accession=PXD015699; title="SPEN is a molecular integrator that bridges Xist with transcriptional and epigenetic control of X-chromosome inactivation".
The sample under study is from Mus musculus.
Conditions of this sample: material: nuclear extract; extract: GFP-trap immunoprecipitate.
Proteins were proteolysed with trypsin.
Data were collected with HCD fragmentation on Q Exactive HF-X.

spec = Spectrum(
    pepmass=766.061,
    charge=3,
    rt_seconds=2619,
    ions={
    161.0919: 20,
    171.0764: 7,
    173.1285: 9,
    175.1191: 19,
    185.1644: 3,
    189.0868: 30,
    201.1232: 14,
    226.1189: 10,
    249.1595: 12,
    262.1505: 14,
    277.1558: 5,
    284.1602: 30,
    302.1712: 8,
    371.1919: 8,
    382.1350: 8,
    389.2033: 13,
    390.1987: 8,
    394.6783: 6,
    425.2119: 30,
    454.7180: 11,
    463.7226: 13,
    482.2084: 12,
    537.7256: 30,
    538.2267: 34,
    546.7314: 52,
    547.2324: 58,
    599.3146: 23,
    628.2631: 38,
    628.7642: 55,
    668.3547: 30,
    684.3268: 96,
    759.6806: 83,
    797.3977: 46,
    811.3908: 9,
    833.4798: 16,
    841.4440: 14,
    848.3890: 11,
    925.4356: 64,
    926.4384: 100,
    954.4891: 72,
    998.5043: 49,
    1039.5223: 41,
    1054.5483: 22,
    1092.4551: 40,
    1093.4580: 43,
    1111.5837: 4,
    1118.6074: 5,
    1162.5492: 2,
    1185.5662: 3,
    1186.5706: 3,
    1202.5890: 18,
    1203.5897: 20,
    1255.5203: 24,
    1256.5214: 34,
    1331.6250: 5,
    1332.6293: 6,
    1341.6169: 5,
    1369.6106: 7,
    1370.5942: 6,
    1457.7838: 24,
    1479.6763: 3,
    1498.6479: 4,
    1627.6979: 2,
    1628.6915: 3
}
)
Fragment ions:
  833.4798 y7
  1118.6074 y10 +DGI
  1457.7838 y13 +PIE
  841.4440 y15^2 +SH
  954.4891 y17^2 +PE
  1054.5483 y19^2 +LS
  189.0868 b2 +TS
  302.1712 b3 +L
  389.2033 b4 +S
  171.0764 b2-H2O
  284.1602 b3-H2O
  371.1919 b4-H2O
  684.3268 b7-H2O
  161.0919 a2
Candidate sequences:
1. TSLSPESHPIEDGITLSQKEK 90%
Modified residues: none; Matched intensity: 24%; Bonds covered: 7 of 20; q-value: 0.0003; Protein match: PWWP domain-containing DNA repair factor 3A (Pwwp3a, Q6DID5); Taxon: Mus musculus; Order not shown by the fragments: T1-S2, P5-E6, S7-H8, P9-E11, D12-I14, T15-K21